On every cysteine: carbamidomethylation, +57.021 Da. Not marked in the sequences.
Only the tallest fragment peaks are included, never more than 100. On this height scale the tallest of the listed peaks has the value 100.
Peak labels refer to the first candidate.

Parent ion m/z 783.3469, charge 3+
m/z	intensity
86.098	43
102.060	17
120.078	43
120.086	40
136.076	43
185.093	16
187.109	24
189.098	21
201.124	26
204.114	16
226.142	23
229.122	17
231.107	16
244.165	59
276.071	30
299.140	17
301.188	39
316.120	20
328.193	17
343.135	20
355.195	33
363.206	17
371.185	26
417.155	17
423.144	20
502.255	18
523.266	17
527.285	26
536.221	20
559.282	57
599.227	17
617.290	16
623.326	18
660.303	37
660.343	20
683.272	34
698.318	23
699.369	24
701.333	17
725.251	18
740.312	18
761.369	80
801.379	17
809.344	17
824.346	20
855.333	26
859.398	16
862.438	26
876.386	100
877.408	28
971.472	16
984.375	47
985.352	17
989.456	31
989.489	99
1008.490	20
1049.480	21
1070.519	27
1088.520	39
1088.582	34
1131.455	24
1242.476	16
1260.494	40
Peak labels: 244.17 (y2); 187.11 (y3++); 502.26 (y4); 559.28 (y5); 761.37 (y7); 876.39 (y8); 989.49 (y9); 536.22 (b4); 683.27 (b5); 740.31 (b6); 855.33 (b7); 984.38 (b8); 1131.46 (b9); 1260.49 (b10); 355.20 (y3-H2O); 971.47 (y9-H2O); 1070.52 (y10-H2O); 1242.48 (b10-H2O); 201.12 (int EV-CO); 229.12 (int EV); 86.10 (immonium L/I); 120.08 (immonium F)
Candidate peptides:
1) LFCDFGDEFEVLDTTGEEPK, 0.99
Modified residues: only the fixed ones; Formula: C104H150N22O38S; Theoretical neutral mass: 2347.0202 Da; Precursor error: -0.6 ppm; Bonds covered: 14 of 19; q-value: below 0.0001; Protein's organism: Homo sapiens; Neutral mass: 2347.019 Da; Stretches of unproven order: L1-D4, P19-K20

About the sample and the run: Derived from Homo sapiens. Digestion: trypsin. These spectra were measured on TripleTOF 5600.